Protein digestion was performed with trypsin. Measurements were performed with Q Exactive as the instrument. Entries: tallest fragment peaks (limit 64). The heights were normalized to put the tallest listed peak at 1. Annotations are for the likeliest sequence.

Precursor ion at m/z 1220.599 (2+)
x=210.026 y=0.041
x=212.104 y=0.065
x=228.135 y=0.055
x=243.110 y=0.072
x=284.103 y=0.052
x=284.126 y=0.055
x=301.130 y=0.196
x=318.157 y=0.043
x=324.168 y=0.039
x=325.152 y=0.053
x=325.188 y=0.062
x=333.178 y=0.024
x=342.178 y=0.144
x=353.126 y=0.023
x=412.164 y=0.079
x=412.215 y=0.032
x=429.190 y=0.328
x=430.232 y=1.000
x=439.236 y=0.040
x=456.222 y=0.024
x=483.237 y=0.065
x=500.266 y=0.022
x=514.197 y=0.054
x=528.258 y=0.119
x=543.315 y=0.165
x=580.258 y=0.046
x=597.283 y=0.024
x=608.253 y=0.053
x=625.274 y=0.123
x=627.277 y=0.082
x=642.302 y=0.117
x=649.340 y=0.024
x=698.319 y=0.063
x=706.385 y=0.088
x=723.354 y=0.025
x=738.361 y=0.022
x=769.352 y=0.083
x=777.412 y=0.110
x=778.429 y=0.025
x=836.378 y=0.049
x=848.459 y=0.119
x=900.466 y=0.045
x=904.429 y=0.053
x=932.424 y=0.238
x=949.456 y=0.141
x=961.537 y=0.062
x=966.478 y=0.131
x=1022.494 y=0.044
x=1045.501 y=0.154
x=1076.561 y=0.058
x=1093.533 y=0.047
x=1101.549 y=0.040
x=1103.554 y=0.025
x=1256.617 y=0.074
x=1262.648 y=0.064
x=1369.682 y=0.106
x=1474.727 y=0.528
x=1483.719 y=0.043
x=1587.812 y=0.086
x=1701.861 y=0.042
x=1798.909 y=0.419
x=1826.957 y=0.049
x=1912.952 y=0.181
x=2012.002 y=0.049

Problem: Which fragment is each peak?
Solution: 333.178: y3 +GEK, 430.232: y4 +P, 543.315: y5 +I, 706.385: y6 +Y, 777.412: y7 +A, 848.459: y8 +A, 961.537: y9 +I, 1076.561: y10 +D, 1262.648: y11 +W, 1474.727: y13 +PD, 1587.812: y14 +L, 1701.861: y15 +N, 1798.909: y16 +P, 1912.952: y17 +N, 301.130: b2 +WN, 429.190: b3 +Q, 528.258: b4 +V, 642.302: b5 +N, 966.478: b8 +PNL, 284.103: b2-NH3, 412.164: b3-NH3, 625.274: b5-NH3, 836.378: b7-NH3, 949.456: b8-NH3, 500.266: a4, 212.104: int NP, 228.135: int QV, 243.110: int NQ, 284.126: int PGE, 325.188: int PNL, 342.178: int NQV, 456.222: int NQVN, 514.197: int PDWD, 627.277: int PDWDI, 698.319: int PDWDIA, 723.354: int PNLPDW

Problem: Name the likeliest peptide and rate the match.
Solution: WNQVNPNLPDWDIAAYIPGEK - 99%

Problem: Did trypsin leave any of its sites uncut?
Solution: Missed sites: 0.

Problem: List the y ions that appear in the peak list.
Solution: y3, y4, y5, y6, y7, y8, y9, y10, y11, y13, y14, y15, y16 and y17.

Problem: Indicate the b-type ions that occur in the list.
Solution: b2, b3, b4, b5 and b8.